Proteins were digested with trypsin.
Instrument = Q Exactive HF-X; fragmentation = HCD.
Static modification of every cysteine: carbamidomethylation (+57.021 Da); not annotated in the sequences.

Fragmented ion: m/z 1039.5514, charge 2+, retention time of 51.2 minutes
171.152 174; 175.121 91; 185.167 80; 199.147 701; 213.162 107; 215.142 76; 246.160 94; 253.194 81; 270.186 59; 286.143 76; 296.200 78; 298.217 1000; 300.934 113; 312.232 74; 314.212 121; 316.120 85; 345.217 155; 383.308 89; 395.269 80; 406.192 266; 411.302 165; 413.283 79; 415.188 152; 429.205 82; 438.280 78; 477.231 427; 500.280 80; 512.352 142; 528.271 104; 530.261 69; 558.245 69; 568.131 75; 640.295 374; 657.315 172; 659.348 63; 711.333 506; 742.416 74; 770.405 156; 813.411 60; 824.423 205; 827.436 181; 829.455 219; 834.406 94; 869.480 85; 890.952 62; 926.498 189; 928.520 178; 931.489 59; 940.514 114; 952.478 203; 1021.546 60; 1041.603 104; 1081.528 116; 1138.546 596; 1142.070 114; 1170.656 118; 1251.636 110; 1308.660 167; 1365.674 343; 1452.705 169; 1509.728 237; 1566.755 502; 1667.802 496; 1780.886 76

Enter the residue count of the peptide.
21 amino acid residues.

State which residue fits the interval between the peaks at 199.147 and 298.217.
Gap: 99.070 | Match: valine (V) | Residue mass: 99.068

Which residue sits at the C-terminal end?
R (arginine).

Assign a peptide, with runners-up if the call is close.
{"VVVITGGSGGLGEQIAYACAR": "99%"}

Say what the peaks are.
y(1): 175.121
y(2): 246.160
y(3): 406.192
y(4): 477.231
y(5): 640.295
y(6): 711.333
y(7): 824.423
y(8): 952.478
y(9): 1081.528
y(10): 1138.546
y(11): 1251.636
y(12): 1308.660
y(13): 1365.674
y(14): 1452.705
y(15): 1509.728
y(16): 1566.755
y(17): 1667.802
y(17)²⁺: 834.406
y(18): 1780.886
y(18)²⁺: 890.952
b(2): 199.147
b(3): 298.217
b(4): 411.302
b(5): 512.352
a(2): 171.152
a(4): 383.308
internal VI-CO: 185.167
internal VI: 213.162
internal IT: 215.142
internal VIT-H2O: 296.200
internal VVI: 312.232
internal VIT: 314.212
internal VVIT: 413.283

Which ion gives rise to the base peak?
The peak at m/z 298.217 is b(3): the first 3 residues (VVV), charge 1+.

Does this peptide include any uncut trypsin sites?
The peptide contains none.

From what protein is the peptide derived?
SDR family oxidoreductase (RAK27_05815, A0AAW9K353, Carnobacterium maltaromaticum), residues 12 to 32.

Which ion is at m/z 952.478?
That peak, m/z 952.478, is y(8): the last 8 residues (QIAYACAR), charge 1+.